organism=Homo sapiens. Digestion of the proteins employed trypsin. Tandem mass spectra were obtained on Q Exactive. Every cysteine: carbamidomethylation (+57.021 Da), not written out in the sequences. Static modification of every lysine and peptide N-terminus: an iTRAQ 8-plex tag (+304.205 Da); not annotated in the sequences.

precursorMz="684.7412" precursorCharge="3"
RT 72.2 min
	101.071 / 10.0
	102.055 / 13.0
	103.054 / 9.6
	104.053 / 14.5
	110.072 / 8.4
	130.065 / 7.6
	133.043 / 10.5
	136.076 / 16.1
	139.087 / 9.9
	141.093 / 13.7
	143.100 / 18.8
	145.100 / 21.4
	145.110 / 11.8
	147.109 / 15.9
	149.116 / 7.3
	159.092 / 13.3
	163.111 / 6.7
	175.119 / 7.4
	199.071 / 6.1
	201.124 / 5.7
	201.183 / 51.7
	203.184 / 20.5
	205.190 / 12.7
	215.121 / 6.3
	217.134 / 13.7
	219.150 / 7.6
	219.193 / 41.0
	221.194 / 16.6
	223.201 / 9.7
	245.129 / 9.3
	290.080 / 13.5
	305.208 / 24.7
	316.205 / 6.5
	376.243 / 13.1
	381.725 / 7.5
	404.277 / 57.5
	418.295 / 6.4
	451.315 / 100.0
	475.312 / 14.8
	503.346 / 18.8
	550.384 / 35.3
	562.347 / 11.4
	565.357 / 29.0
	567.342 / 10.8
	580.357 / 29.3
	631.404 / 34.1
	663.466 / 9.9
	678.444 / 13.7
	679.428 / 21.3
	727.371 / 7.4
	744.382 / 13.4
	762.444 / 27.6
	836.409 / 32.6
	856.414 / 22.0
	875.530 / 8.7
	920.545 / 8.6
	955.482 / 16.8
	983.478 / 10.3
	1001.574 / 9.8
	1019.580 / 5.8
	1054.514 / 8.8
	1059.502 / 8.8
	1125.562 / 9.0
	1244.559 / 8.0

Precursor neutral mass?
Neutral mass = 3 × (m/z − 1.00728) = 2051.202 Da.

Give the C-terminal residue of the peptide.
The residue is lysine (K).

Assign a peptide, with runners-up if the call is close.
VVQMLGSLGGQINK (very strong)

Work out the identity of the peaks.
y1 (451.315), y2 (565.357), y3 (678.444), y6 (920.545), b1 (404.277), b2 (503.346), b3 (631.404), b4 (762.444), b5 (875.530), b7 (1019.580), b7-H2O (1001.574), imm(Q) (101.071), imm(M) (104.053), whole tag (305.208)

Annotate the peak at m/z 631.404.
m/z 631.404, ion b3, the first 3 residues (VVQ), charge 1+.

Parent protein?
DNA-dependent protein kinase catalytic subunit (PRKDC, P78527), residues 855 to 868.

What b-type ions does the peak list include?
b1, b2, b3, b4, b5 and b7.

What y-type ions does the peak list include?
y1, y2, y3 and y6.